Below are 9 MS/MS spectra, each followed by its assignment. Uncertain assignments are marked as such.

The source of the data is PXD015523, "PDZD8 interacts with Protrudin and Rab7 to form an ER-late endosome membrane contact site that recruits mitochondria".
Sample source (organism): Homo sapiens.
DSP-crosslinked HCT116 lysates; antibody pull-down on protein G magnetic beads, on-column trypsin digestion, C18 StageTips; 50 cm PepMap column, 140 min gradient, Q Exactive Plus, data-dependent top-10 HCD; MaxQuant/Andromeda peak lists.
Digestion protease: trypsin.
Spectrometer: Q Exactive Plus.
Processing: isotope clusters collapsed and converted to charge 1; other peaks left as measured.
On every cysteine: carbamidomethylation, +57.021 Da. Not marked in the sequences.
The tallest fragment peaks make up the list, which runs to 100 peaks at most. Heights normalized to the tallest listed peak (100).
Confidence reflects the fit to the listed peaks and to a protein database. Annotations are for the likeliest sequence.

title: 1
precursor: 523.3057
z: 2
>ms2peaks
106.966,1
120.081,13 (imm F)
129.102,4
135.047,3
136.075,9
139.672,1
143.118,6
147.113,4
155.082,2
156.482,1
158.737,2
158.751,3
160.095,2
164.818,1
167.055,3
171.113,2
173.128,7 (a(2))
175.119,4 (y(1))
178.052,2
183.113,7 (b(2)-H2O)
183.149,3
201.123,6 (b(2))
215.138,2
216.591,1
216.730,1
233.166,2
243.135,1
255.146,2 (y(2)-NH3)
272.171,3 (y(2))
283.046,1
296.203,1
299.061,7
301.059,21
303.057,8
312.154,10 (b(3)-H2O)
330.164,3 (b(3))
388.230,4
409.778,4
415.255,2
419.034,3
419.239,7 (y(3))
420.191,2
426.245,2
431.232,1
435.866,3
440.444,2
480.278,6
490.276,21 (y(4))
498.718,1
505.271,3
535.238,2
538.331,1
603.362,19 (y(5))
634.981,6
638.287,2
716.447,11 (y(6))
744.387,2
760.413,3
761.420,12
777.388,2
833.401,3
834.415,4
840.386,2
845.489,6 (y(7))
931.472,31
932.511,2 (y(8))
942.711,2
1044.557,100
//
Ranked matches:
1. LSEILAFPR (confidence 99%)
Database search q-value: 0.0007 | Organism: Homo sapiens | Neutral mass: 1044.597 Da | Residues whose order the peaks leave open: none

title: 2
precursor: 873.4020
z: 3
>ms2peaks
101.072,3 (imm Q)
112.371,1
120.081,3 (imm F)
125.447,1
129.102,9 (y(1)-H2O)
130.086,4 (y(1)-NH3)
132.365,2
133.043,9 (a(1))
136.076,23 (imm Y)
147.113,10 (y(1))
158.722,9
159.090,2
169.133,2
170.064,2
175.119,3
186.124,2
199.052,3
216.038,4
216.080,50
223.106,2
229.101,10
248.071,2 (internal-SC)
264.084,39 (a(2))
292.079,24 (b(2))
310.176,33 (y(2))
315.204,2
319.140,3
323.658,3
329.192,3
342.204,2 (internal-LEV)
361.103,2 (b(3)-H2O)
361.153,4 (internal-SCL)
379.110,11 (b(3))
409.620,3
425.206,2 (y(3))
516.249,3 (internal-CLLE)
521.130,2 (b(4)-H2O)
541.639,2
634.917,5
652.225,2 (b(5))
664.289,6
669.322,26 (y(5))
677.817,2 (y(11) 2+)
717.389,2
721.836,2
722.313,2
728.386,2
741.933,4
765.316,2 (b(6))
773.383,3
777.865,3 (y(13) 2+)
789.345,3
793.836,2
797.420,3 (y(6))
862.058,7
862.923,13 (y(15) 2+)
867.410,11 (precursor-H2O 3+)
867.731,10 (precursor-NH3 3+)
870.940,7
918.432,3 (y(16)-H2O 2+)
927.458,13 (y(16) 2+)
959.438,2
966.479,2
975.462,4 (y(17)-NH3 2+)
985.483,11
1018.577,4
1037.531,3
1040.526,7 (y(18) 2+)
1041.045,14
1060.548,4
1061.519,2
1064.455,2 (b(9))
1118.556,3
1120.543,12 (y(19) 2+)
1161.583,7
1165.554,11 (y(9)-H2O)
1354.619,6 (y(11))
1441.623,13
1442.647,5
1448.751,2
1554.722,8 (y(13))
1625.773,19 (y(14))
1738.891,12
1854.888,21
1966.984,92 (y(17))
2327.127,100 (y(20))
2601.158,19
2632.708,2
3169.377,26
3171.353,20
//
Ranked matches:
1. CMSCLLEVALSGNEEQKPFDYK (confidence 99%)
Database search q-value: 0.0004 | Organism: Homo sapiens | Neutral mass: 2617.184 Da | Residues whose order the peaks leave open: C1-M2, L10-S11, G12-Q16, P18-F19

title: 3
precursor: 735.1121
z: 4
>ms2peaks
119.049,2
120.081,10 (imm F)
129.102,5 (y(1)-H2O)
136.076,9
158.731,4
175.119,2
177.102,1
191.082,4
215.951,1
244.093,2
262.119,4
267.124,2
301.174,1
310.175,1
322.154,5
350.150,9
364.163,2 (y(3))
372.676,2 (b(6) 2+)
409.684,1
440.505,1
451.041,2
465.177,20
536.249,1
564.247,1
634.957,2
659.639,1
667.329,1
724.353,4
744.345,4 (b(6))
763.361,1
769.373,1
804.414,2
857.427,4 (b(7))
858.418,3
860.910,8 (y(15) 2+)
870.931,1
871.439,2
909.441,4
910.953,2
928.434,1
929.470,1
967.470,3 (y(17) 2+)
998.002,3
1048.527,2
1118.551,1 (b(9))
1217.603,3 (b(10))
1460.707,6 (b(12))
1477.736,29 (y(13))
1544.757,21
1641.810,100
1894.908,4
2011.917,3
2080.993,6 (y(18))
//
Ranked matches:
1. KINNNCIFNVNEPATTKLEEMLGCK (confidence 90%)
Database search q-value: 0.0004 | Organism: Homo sapiens | Neutral mass: 2936.419 Da | Residues whose order the peaks leave open: K1-C6, N11-E12, P13-L22, G23-K25

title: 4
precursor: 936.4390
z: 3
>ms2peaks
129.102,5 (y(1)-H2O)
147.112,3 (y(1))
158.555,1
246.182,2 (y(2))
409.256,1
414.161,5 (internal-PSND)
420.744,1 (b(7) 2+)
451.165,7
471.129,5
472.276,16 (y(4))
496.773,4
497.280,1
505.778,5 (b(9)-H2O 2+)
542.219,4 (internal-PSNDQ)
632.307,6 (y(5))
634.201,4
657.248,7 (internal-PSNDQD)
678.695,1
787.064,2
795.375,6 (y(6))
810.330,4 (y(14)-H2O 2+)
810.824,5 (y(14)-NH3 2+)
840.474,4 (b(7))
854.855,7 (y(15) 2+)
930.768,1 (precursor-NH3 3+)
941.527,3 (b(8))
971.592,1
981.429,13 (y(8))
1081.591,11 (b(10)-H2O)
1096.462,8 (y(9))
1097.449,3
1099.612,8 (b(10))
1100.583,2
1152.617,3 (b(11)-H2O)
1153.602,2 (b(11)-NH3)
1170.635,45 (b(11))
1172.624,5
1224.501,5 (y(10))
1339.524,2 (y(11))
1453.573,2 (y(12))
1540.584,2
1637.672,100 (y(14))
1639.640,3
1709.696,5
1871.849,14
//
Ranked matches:
1. KIIEENITSAAPSNDQDGEYCPEVK (confidence 99%)
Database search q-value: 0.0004 | Organism: Homo sapiens | Neutral mass: 2806.295 Da | Residues whose order the peaks leave open: K1-I7, S9-A10, P12-S13, G18-E19, P22-E23

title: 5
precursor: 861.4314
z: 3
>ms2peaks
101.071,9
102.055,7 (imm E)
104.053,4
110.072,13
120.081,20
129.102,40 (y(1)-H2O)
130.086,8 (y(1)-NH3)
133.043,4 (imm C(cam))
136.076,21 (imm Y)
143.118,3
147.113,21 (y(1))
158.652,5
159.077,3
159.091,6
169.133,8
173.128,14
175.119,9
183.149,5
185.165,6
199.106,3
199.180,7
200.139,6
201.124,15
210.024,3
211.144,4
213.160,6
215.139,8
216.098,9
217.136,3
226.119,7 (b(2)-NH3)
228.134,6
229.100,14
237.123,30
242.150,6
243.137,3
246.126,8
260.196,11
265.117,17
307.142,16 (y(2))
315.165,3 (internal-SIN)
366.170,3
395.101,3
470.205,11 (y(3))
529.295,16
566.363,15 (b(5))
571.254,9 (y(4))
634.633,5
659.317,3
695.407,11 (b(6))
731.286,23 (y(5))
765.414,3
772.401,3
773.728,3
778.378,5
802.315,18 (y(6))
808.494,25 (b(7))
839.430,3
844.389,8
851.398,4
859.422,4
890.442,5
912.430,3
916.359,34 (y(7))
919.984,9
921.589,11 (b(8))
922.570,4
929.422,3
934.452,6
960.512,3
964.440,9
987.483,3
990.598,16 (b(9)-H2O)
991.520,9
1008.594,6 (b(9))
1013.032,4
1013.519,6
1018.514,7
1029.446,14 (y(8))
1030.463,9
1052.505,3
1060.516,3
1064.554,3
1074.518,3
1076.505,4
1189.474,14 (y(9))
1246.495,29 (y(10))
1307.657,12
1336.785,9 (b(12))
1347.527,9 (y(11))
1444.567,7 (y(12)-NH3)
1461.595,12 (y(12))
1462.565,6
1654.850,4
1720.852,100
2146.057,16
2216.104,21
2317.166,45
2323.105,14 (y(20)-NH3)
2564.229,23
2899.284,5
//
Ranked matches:
1. KNPLIEIISINTGCLNACTYCK (confidence 99%)
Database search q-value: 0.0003 | Organism: Homo sapiens | Neutral mass: 2581.272 Da | Residues whose order the peaks leave open: K1-I5

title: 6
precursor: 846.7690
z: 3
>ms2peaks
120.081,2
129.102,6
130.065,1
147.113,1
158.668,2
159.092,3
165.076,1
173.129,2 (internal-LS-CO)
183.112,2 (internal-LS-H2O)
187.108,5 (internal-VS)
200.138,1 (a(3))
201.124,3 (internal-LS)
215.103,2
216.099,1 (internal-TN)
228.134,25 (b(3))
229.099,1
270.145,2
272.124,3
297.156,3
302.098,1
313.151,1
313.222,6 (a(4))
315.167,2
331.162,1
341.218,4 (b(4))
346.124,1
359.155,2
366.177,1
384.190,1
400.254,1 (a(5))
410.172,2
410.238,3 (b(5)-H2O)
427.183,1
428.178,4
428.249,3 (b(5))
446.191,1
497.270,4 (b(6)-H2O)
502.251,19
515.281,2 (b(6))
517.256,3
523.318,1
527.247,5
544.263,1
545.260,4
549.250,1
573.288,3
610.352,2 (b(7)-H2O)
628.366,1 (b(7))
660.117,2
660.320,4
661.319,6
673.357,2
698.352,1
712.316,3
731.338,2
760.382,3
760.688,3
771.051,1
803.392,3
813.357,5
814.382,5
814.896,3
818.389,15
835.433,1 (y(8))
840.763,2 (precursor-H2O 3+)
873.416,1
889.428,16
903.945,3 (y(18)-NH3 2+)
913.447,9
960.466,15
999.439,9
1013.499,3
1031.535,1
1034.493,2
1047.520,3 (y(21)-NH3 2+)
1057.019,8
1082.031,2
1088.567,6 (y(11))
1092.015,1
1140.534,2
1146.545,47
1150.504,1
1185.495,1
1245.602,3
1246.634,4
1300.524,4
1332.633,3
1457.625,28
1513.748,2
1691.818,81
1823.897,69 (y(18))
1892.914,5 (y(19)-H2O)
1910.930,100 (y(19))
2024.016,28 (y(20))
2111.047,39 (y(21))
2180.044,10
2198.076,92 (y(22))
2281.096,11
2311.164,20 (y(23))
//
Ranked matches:
1. AGVLSSLSPVNSSNHGPVSTGSLTNR (confidence 90%)
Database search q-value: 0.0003 | Organism: Homo sapiens | Neutral mass: 2537.285 Da | Residues whose order the peaks leave open: A1-V3, P9-H15, G16-V18, S19-R26

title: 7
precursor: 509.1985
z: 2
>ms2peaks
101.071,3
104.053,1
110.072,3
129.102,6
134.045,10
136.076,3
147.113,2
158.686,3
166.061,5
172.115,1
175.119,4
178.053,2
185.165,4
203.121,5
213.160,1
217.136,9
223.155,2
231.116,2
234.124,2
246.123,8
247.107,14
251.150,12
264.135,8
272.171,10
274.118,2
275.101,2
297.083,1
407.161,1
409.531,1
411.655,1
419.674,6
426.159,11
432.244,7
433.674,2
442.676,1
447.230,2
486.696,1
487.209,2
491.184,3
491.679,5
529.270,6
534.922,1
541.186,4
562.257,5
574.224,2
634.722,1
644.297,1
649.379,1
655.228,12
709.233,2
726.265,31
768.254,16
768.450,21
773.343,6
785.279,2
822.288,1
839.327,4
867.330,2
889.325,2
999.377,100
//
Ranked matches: unassigned
Neutral mass: 1016.382 Da

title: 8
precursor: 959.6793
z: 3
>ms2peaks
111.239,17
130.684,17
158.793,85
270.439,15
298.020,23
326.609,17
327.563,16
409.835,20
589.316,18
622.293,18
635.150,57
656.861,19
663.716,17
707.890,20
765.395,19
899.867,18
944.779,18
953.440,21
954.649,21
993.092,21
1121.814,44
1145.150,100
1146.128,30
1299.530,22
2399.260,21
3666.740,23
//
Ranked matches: no confident match
Neutral mass: 2876.016 Da

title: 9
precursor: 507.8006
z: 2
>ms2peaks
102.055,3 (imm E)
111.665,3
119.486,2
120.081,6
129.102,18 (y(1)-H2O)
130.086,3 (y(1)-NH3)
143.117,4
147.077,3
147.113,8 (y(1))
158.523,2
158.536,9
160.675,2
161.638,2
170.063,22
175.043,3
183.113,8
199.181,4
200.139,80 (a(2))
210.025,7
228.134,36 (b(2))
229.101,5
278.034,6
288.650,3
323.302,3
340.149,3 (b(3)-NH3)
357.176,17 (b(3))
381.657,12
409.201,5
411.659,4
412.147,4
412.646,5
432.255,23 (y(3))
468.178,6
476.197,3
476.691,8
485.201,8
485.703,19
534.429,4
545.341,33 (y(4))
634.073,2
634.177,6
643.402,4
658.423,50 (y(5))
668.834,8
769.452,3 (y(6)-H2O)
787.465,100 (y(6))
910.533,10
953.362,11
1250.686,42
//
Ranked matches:
1. QVEILREK (confidence 85%)
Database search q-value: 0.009 | Organism: Homo sapiens | Neutral mass: 1013.587 Da | Residues whose order the peaks leave open: Q1-V2, R6-E7